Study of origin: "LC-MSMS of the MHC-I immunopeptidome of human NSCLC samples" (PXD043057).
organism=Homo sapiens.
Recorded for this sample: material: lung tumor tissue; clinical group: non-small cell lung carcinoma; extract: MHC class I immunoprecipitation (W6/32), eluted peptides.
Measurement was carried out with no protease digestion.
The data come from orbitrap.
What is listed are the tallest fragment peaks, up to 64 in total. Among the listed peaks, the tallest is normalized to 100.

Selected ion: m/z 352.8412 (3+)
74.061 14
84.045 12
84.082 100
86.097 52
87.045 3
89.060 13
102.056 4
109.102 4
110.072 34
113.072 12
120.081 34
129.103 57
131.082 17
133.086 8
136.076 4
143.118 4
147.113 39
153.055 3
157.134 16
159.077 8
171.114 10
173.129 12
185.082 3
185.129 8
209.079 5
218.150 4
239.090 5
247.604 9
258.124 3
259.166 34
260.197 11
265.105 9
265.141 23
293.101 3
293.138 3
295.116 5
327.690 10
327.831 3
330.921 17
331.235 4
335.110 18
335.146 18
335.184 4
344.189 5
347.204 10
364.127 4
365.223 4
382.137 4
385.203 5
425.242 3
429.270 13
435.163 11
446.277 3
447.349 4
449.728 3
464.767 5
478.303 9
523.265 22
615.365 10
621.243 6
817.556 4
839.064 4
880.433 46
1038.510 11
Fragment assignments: [(74.061, "y1^2"), (84.045, "immonium E-H2O"), (84.082, "immonium K-NH3"), (86.097, "immonium L/I"), (102.056, "immonium E"), (110.072, "immonium H"), (129.103, "y1-H2O"), (131.082, "a2"), (147.113, "y1"), (159.077, "b2"), (260.197, "y2"), (327.690, "y5^2"), (364.127, "EDH-H2O internal"), (382.137, "EDH internal"), (385.203, "y6^2"), (446.277, "y3"), (449.728, "y7^2"), (880.433, "y7-H2O")]
Proposed peptides:
- GTEDHAWIK, probability 99%
Elemental formula: C47H69N13O15; Theoretical neutral mass: 1055.5036 Da; Error: -1.7 ppm; Explained intensity: 50%; Backbone bonds with an ion: 6 of 8; Neutral mass: 1055.502 Da; Residues whose order the peaks leave open: G1-T2, H5-A6